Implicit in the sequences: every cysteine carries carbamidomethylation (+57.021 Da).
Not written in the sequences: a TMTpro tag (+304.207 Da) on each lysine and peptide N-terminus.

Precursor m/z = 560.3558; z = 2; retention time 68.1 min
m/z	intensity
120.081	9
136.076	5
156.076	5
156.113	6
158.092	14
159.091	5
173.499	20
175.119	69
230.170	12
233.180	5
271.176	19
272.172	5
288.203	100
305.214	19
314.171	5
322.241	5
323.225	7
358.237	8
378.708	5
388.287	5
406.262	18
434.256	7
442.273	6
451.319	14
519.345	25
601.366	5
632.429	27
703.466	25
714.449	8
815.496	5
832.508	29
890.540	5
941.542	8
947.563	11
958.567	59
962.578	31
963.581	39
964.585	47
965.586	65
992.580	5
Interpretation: TLLAELR
Match probability: 99%
Formula: C44[13C]7H91N11[15N]2O14; Monoisotopic mass: 1118.6984 Da; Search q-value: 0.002; Order not shown by the fragments: none
Fragment assignments: 158.092: y1-NH3; 175.119: y1; 271.176: y2-NH3; 288.203: y2; 305.214: intact tag; 314.171: int(LAE); 406.262: b1; 519.345: b2; 601.366: y5; 632.429: b3; 703.466: b4; 714.449: y6; 832.508: b5

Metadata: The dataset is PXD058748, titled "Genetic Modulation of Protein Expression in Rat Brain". Biological source: Rattus norvegicus. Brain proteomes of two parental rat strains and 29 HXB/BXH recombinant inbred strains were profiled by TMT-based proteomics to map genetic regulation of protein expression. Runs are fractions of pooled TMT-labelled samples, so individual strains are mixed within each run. Recorded for this sample: material: whole brain. Protease used: trypsin. For these measurements the instrument was Orbitrap Fusion and fragmentation was done by HCD.